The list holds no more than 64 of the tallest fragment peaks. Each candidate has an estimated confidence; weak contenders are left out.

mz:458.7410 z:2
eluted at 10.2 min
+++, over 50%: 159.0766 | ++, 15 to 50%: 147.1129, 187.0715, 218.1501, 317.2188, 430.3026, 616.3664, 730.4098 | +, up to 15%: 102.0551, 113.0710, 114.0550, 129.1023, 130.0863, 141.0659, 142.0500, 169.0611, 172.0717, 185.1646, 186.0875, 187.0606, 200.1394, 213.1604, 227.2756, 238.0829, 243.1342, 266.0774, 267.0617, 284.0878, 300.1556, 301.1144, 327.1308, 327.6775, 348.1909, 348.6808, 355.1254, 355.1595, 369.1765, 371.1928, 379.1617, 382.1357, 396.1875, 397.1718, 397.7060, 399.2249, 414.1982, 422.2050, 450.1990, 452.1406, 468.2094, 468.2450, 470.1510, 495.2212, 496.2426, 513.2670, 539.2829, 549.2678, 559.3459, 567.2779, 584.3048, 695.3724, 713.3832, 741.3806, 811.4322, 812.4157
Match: DANGELVAK (prob. 0.99)
Elemental formula: C38H65N11O15
Calculated mass: 915.4662 Da
Intensity explained: 79%
Cleavages seen: 7 of 8
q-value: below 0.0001
Fragment ions:
147.1129 y1
218.1501 y2
317.2188 y3
430.3026 y4
559.3459 y5
616.3664 y6
730.4098 y7
187.0715 b2
301.1144 b3
129.1023 y1-H2O
130.0863 y1-NH3
200.1394 y2-H2O
713.3832 y7-NH3
169.0611 b2-H2O
284.0878 b3-NH3
470.1510 b5-NH3
159.0766 a2
172.0717 internal NG
185.1646 internal LV-CO
186.0875 internal AN
213.1604 internal LV
243.1342 internal EL
300.1556 internal GEL
399.2249 internal GELV
414.1982 internal NGEL
102.0551 Imm-E

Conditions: For digestion, trypsin was used. Tandem mass spectra were obtained by HCD.